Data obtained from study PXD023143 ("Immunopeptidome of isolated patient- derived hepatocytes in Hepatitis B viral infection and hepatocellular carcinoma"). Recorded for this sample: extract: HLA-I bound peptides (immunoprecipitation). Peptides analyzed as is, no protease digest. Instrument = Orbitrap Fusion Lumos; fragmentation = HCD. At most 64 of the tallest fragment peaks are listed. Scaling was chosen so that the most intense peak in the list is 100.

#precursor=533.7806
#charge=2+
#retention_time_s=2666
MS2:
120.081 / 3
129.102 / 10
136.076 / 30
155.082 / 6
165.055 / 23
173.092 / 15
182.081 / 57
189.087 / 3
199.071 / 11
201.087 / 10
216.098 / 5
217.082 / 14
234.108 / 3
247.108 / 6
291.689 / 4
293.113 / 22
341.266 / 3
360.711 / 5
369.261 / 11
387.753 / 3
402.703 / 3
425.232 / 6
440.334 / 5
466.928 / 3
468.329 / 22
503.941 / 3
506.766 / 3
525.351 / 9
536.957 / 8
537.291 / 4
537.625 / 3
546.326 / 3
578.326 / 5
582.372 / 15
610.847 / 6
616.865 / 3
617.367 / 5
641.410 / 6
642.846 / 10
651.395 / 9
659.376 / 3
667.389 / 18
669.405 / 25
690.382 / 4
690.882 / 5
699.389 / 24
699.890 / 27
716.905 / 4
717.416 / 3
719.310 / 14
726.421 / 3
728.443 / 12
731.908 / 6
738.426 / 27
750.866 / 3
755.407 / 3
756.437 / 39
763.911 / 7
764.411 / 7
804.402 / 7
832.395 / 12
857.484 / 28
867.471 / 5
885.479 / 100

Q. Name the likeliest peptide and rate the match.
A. RVIVGGSSEY
How sure: 99%
Other possibilities: nothing close

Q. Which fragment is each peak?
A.
  885.48 b9
  182.08 y1
  756.44 b8
  136.08 imm Y
  857.48 a9
  738.43 b8-H2O
  669.41 b7
  293.11 y2-H2O
  468.33 b4
  582.37 b6
  217.08 internal-SE
  728.44 a8
  199.07 internal-SE-H2O
  369.26 b3
  651.40 b7-H2O
  525.35 b5
  641.41 a7
  867.47 b9-H2O
  440.33 a4
  291.69 b6^2
  341.27 a3
  189.09 internal-SE-CO

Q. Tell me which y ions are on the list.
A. y1.

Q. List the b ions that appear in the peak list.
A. b3, b4, b5, b6, b7, b8 and b9.

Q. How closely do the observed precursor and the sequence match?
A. Calculated m/z: 533.7800; error: +1.1 ppm.